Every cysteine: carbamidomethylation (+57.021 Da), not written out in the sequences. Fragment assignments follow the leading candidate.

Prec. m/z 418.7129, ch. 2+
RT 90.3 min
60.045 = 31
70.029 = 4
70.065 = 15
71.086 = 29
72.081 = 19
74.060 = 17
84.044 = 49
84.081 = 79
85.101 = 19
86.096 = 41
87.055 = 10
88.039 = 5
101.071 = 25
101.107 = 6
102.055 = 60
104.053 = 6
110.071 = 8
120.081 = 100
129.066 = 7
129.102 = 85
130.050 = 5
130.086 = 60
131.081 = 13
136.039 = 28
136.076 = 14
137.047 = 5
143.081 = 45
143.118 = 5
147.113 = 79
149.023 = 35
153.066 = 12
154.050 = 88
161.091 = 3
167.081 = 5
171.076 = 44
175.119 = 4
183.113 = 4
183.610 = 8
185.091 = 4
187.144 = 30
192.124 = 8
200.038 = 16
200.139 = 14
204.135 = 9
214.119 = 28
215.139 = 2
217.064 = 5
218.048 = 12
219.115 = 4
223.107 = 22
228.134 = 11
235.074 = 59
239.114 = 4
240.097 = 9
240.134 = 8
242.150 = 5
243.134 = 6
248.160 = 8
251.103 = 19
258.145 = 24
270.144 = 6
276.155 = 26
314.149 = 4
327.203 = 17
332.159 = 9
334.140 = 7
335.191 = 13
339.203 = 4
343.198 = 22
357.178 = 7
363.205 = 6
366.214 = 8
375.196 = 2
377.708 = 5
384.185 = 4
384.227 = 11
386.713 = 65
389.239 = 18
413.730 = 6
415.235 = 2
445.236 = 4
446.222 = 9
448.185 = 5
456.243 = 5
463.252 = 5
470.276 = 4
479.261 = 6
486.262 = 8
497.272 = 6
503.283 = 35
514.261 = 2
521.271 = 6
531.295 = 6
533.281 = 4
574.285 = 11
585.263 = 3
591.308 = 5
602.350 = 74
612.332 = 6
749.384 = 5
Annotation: 60.045 = a1, 72.081 = immonium V, 84.044 = immonium E-H2O, 84.081 = immonium K-NH3, 86.096 = immonium L/I, 87.055 = immonium N, 101.107 = immonium K, 102.055 = immonium E, 104.053 = immonium M, 129.102 = y1-H2O, 130.086 = y1-NH3, 147.113 = y1, 171.076 = b2-CH4SO, 217.064 = b2-H2O, 235.074 = b2, 258.145 = y2-H2O, 270.144 = b3-CH4SO, 276.155 = y2, 327.203 = internal VNL, 334.140 = b3, 343.198 = y6-CH4SO 2+, 357.178 = internal NLE, 375.196 = y6 2+, 384.185 = b4-CH4SO, 386.713 = precursor-CH4SO 2+, 389.239 = y3, 448.185 = b4, 456.243 = internal VNLE, 497.272 = b5-CH4SO, 503.283 = y4, 602.350 = y5, 749.384 = y6
Peptide matches:
- SM[Oxidation]VNLEK, 0.99
Mods: oxidation on M2
Molecular formula: C34H61N9O13S
Calculated monoisotopic mass: 835.4110 Da
Precursor error: +0.3 ppm
Backbone bonds with an ion: 6 of 6
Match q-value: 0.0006

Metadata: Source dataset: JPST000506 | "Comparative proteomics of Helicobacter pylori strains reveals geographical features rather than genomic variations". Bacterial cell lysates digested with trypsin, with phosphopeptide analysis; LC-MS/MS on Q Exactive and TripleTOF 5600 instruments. Sample details: organism: Helicobacter pylori. Peptides were produced with trypsin as the protease.